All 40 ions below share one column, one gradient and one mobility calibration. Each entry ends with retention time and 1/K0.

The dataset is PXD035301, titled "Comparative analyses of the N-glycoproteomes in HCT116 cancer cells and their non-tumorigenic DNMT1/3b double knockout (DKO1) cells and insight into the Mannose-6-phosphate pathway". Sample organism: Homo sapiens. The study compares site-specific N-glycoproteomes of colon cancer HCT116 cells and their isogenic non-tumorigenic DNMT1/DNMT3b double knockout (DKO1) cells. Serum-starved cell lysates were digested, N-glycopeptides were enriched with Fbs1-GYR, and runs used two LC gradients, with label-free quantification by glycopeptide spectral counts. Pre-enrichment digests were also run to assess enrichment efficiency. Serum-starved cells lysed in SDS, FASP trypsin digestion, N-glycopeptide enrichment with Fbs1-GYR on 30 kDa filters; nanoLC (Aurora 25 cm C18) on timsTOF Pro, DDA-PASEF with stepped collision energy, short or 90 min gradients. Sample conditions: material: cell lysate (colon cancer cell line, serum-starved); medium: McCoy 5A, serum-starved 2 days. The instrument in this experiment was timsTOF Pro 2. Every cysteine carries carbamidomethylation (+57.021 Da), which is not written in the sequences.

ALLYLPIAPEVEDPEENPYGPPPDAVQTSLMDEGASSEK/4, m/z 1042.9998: 50.1 min, 1/K0 1.201
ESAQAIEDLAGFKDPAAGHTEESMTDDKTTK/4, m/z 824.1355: 28.4 min, 1/K0 1.030
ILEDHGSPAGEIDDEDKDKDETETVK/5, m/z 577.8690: 18.3 min, 1/K0 0.863
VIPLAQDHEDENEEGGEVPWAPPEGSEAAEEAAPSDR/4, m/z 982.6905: 35.4 min, 1/K0 1.097
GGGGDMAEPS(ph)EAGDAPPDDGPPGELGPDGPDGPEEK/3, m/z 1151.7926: 31.9 min, 1/K0 1.053
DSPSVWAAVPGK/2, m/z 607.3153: 29.0 min, 1/K0 0.880
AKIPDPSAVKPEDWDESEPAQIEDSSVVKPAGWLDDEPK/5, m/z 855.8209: 39.2 min, 1/K0 1.033
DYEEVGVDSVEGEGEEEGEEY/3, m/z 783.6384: 35.5 min, 1/K0 0.898
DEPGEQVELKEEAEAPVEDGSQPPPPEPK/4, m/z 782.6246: 27.5 min, 1/K0 0.998
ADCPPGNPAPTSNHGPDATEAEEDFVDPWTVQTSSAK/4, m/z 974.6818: 36.7 min, 1/K0 1.024
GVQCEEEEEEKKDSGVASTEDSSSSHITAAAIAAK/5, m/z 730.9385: 20.2 min, 1/K0 0.973
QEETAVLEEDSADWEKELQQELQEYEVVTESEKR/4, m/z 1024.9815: 49.5 min, 1/K0 1.133
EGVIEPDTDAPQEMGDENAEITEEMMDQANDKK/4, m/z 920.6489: 37.7 min, 1/K0 1.072
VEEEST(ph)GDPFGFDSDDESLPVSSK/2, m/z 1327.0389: 41.4 min, 1/K0 1.290
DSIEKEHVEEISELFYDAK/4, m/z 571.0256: 37.9 min, 1/K0 0.825
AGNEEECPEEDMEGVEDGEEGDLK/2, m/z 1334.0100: 28.3 min, 1/K0 1.289
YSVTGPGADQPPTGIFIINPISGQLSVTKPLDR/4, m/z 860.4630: 48.6 min, 1/K0 1.060
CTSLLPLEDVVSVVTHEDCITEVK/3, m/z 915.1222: 50.2 min, 1/K0 1.016
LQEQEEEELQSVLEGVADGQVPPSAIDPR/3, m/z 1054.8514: 49.3 min, 1/K0 1.210
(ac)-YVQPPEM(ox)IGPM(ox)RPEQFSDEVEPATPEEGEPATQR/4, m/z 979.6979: 28.2 min, 1/K0 0.915
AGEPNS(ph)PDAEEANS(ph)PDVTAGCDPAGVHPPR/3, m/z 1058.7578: 27.1 min, 1/K0 1.004
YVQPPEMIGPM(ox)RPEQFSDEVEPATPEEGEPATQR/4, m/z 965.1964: 34.2 min, 1/K0 1.060
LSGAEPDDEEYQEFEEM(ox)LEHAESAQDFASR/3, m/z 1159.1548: 42.5 min, 1/K0 1.092
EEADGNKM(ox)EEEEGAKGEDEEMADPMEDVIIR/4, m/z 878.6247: 32.3 min, 1/K0 1.078
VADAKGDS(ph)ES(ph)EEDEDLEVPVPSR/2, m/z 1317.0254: 32.2 min, 1/K0 1.242
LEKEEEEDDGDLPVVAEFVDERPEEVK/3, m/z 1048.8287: 38.7 min, 1/K0 1.187
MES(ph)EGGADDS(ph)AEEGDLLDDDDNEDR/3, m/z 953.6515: 34.9 min, 1/K0 0.940
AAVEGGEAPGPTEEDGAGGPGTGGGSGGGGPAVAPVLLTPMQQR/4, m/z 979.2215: 39.1 min, 1/K0 1.179
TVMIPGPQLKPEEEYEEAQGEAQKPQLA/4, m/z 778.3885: 35.5 min, 1/K0 0.965
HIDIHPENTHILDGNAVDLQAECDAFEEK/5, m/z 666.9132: 34.9 min, 1/K0 0.955
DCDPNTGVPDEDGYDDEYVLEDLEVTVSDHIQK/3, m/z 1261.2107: 49.7 min, 1/K0 1.143
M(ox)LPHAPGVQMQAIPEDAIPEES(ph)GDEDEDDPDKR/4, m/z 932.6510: 34.9 min, 1/K0 1.033
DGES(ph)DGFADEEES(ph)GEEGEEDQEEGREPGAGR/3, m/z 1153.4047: 24.6 min, 1/K0 1.026
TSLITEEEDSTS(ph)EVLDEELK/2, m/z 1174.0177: 44.4 min, 1/K0 1.252
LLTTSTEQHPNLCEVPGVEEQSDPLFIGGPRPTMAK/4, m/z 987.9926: 38.5 min, 1/K0 1.145
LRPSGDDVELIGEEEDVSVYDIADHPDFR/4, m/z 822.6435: 41.1 min, 1/K0 0.982
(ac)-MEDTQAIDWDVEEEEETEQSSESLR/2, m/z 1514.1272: 45.6 min, 1/K0 1.360
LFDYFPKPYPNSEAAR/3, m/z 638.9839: 33.3 min, 1/K0 0.818
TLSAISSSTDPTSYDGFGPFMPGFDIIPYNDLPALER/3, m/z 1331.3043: 52.2 min, 1/K0 1.206
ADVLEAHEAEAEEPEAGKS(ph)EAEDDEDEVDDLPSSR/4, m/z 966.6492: 28.9 min, 1/K0 1.097